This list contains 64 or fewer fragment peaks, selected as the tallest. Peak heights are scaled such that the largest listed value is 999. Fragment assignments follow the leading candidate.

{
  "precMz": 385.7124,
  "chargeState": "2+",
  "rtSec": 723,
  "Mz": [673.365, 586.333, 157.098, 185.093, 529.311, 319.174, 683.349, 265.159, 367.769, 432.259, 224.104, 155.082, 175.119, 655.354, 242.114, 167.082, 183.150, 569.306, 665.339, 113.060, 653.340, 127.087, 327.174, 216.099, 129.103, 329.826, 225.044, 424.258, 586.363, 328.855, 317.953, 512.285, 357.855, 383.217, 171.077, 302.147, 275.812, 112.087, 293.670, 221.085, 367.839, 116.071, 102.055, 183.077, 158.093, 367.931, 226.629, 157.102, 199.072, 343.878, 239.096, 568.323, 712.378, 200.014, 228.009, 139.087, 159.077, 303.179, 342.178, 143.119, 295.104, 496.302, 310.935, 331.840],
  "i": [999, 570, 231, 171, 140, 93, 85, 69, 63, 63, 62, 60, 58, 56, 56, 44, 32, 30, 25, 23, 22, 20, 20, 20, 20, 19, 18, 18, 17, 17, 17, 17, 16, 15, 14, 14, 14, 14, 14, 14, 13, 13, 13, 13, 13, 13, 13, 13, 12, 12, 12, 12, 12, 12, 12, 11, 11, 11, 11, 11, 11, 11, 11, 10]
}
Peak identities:
175.119,y1
319.174,y3
432.259,y4
529.311,y5
265.159,y5++
586.333,y6
293.670,y6++
673.365,y7
185.093,b2
242.114,b3
158.093,y1-NH3
302.147,y3-NH3
512.285,y5-NH3
568.323,y6-H2O
569.306,y6-NH3
655.354,y7-H2O
167.082,b2-H2O
224.104,b3-H2O
157.098,a2
127.087,internal GP-CO
155.082,internal GP
112.087,Imm-R-NH3
Candidates, best first: {"PSGPIGSR": "99%"}
Molecular formula: C32H55N11O11; Theoretical neutral mass: 769.4083 Da; Mass error: +2.6 ppm; Intensity explained: 79%; Cleavages seen: 6 of 7; Cleavage: one end was not made by the enzyme; Order taken from the database: G6-S7

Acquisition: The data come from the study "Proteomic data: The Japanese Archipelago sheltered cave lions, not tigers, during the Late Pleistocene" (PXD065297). Recorded for this sample: organism: Panthera leo; material: bone; setting: modern museum specimen; extract: ammonium bicarbonate extraction, trypsin digestion. The peptides result from digestion with trypsin. How were the spectra acquired? On Orbitrap Exploris 480, using HCD.